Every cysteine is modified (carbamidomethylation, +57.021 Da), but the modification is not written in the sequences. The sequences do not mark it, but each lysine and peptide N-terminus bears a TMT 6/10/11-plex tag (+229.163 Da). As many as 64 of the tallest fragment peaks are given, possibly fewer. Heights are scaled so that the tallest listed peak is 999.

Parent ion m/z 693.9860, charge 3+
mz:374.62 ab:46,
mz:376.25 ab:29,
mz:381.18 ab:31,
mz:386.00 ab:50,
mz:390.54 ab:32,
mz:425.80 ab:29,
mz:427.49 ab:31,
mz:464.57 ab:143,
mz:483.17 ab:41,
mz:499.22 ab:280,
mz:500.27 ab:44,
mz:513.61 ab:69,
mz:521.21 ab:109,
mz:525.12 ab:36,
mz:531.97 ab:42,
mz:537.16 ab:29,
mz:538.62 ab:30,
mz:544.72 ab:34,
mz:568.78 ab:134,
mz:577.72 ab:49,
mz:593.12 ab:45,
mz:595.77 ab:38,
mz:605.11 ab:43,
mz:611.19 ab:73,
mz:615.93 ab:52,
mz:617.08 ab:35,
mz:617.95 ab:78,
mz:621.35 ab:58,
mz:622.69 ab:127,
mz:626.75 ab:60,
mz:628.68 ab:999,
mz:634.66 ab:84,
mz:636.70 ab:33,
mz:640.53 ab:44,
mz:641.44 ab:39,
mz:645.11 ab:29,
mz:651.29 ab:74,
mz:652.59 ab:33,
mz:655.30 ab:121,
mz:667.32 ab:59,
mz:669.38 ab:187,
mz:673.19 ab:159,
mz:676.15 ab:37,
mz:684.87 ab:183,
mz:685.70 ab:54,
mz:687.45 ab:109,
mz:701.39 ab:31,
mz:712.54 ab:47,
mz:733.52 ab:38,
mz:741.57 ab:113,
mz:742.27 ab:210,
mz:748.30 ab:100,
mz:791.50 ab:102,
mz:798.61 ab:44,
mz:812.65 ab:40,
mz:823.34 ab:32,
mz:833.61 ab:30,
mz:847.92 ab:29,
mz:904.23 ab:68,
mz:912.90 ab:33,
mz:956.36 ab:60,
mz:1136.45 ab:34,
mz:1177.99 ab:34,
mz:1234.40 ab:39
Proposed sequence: ALS[Phospho]QHPT[Phospho]LNDDLPNR (prob. 0.99)
Molecular formula: C79[13C]4H137N24[15N]O33P2
Monoisotopic mass: 2078.9390 Da
Share of listed intensity explained: 26%
Source protein: Flavin-containing monooxygenase 5 (FMO5, P49326)
Protein positions: 278-292
Species: Homo sapiens
Precursor neutral mass: 2078.936 Da
Order not fixed by the main ion series: A1-H5, P6-T7, L8-D11, L12-R15
Annotation:
499.22	y4
500.27	y4 isotope
568.78	y10-H3PO4^2+
617.95	y10^2+
684.87	b10-H3PO4^2+
701.39	y12-H3PO4^2+
741.57	y12-H2O^2+
742.27	b11-H3PO4^2+
748.30	b5-H3PO4
791.50	b11^2+
956.36	y8
1234.40	y10

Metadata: Sample source (organism): Homo sapiens. Experimental condition: material: liver biopsy; clinical group: chronic hepatitis C virus infection; treatment: before and after direct-acting antiviral therapy mixed in TMT plex. MS/MS acquired on Orbitrap Fusion. Fragment tolerance: 0.5 m/z.